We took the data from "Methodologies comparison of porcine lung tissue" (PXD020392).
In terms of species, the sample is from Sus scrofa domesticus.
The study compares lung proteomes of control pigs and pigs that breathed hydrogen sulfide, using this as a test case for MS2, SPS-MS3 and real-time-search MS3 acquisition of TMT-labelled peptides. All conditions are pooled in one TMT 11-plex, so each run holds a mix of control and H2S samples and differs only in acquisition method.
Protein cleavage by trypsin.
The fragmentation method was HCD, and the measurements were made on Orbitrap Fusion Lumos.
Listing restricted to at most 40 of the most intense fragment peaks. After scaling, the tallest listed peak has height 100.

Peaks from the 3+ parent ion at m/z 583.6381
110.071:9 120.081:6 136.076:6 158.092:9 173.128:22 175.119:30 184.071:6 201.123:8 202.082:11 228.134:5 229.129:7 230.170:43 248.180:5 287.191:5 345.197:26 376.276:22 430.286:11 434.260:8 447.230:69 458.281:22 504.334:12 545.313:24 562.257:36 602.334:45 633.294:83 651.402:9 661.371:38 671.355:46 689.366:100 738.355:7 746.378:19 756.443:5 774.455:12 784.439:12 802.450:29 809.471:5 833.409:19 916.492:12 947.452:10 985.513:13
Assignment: [+229.1629]-DISGSLNSLADSNAR
Confidence: secure, 99%
Modified residues: a TMT 6/10/11-plex tag on the N-terminus; Formula: C68[13C]4H122N21[15N]O28; Share of listed intensity explained: 88%; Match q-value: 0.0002
What each peak is:
689.366 b5+
633.294 y6+
447.230 y4+
671.355 b5-H2O+
602.334 b4+
230.170 whole tag
661.371 a5+
562.257 y5+
175.119 y1+
802.450 b6+
345.197 b1+
545.313 b3+
458.281 b2+
173.128 internal-IS-CO
746.378 y7+
833.409 y8+
985.513 b8-H2O+
916.492 b7+
774.455 a6+
784.439 b6-H2O+
202.082 internal-NS
430.286 a2+
947.452 y9+
158.092 y1-NH3+
201.123 internal-IS
229.129 y2-NH3+
184.071 internal-NS-H2O
228.134 internal-LN